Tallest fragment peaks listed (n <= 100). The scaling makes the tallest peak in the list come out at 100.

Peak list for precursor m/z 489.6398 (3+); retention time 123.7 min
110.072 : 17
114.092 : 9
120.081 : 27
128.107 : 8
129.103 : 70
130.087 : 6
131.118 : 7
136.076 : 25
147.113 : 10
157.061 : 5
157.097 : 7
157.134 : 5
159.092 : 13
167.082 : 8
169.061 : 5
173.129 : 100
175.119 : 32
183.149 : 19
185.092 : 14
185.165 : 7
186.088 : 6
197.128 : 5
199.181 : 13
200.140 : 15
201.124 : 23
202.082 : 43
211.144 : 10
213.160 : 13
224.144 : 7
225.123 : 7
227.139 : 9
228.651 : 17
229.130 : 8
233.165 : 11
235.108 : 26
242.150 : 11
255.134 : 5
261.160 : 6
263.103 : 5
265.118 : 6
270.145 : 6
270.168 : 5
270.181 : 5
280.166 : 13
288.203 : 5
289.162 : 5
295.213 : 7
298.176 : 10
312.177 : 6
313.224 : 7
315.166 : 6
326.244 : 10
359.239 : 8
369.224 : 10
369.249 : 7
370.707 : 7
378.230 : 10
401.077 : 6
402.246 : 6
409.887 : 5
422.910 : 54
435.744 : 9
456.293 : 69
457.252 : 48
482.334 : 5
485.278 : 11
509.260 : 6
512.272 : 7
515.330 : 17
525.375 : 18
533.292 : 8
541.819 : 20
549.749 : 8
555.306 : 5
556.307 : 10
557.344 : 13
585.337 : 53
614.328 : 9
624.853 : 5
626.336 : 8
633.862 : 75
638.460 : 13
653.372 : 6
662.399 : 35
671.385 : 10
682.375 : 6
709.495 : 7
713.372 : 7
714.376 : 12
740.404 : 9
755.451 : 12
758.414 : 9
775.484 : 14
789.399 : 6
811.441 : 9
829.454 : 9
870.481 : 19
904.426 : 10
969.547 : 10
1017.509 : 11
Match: AKLVLIASNTPALR (confident)
Molecular formula: C66H119N19O18 | Share of listed intensity explained: 19% | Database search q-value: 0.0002 | Neutral mass: 1465.898 Da
Peak identities:
y1: 175.119
b2: 200.140
y4 2+: 228.651
y5-H2O 2+: 270.168
y2: 288.203
b3-H2O: 295.213
b3: 313.224
y3: 359.239
y7-H2O 2+: 370.707
y4: 456.293
b5: 525.375
y5: 557.344
b6: 638.460
y6-H2O: 653.372
y6: 671.385
b7: 709.495
y7-H2O: 740.404
y7: 758.414
y8-H2O: 811.441
y8: 829.454
Likely co-fragmented peptide: SIPSLVDGLKPGQR (3+), giving b2 201.124, b3 298.176, y4 457.252, y7 755.451, y8 870.481, y9 969.547

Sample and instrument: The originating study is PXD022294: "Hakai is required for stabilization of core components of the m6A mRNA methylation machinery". The material is from Drosophila melanogaster. Conditions of this sample: strain: S2R+; material: cells; genotype: control knockdown (lacZ dsRNA). Protein cleavage by trypsin. The peptide ions were fragmented by HCD; the mass spectrometer was Q Exactive Plus.